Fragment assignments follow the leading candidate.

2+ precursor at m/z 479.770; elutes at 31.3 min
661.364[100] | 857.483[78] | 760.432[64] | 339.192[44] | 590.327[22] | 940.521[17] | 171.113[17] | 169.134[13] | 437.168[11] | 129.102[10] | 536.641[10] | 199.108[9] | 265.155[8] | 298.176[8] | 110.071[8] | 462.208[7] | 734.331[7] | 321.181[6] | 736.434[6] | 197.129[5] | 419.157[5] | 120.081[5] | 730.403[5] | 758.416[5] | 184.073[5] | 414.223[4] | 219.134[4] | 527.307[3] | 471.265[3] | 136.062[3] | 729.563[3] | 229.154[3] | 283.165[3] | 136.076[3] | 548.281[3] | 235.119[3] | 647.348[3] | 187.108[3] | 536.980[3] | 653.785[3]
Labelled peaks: 219.134 = y2, 590.327 = y5, 661.364 = y6, 760.432 = y7, 857.483 = y8, 199.108 = b2, 298.176 = b3, 414.223 = b8^2, 171.113 = a2, 169.134 = PV-CO internal, 197.129 = PV internal
Likeliest peptide: TPVASRQSL
Reliability: 99%
Mods: none
Formula: C40H71N13O14
Monoisotopic mass: 957.5243 Da
Share of listed intensity explained: 62%
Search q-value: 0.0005
From protein: E3 ubiquitin-protein ligase RAD18 (RAD18, Q9NS91)
Precursor neutral mass: 957.525 Da
Order taken from the database: S5-Q7

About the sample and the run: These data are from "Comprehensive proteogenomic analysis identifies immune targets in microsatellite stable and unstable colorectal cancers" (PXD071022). The origin of the sample is Homo sapiens. Sample conditions: material: primary tumor tissue (colon); clinical group: mucinous adenocarcinoma; extract: HLA class I peptides (W6/32 immunoprecipitation). Note that the peptides were measured with no protease digestion. Run on Orbitrap Ascend.